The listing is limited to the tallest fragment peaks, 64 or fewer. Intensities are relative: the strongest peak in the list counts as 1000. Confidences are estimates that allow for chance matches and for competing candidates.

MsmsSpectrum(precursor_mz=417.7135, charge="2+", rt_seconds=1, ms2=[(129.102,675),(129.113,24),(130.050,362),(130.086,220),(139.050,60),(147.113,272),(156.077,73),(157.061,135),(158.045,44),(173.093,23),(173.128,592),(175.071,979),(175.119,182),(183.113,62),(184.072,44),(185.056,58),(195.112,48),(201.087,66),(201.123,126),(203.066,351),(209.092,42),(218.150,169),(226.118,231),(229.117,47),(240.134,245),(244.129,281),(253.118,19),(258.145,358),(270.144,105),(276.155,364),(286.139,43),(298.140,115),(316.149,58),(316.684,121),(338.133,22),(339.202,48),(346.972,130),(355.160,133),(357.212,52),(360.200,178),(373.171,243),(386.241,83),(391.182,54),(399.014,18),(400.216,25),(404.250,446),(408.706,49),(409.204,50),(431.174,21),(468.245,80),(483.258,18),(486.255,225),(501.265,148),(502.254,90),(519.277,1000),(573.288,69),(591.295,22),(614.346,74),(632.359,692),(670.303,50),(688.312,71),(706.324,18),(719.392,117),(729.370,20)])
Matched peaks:
129.10: y(1)-H2O
130.09: y(1)-NH3
147.11: y(1)
173.13: int SL-CO
175.07: a(2)
183.11: int SL-H2O
185.06: b(2)-H2O
201.12: int SL
203.07: b(2)
229.12: int LD
244.13: int DK
258.15: y(2)-H2O
276.16: y(2)
298.14: b(3)-H2O
316.15: b(3)
316.68: y(5)++
355.16: int DKE-H2O
357.21: int LDK
360.20: y(6)++
373.17: int DKE
386.24: y(3)-H2O
404.25: y(3)
408.71: precursor-H2O++
409.20: precursor-NH3++
431.17: b(4)
486.26: int LDKE
501.27: y(4)-H2O
502.25: y(4)-NH3
519.28: y(4)
614.35: y(5)-H2O
632.36: y(5)
670.30: b(6)-H2O
688.31: b(6)
719.39: y(6)
Rank 1: DSLDKEK
Confidence: 0.99
Close rivals: none
Precursor error: -0.7 ppm
Bond coverage: 6 of 6
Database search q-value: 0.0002
Source protein: Ceruloplasmin (CP, P00450)
Protein positions: 203-209
Precursor neutral mass: 833.412 Da
Order taken from the database: none

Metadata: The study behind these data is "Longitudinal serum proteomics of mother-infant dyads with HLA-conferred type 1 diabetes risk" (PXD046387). This sample is of Homo sapiens origin. Serum diluted in 8 M urea, reduced (DTT), alkylated (IAA), trypsin digested, SepPak desalted; 500 ng on EASY-nLC 1200 with 40 cm C18 column, Q Exactive HF, data-dependent top-15 HCD. Experimental condition: material: serum; clinical group: HLA-conferred type 1 diabetes risk. The peptides come from proteins digested with trypsin. Recorded with HCD fragmentation (instrument: Q Exactive HF).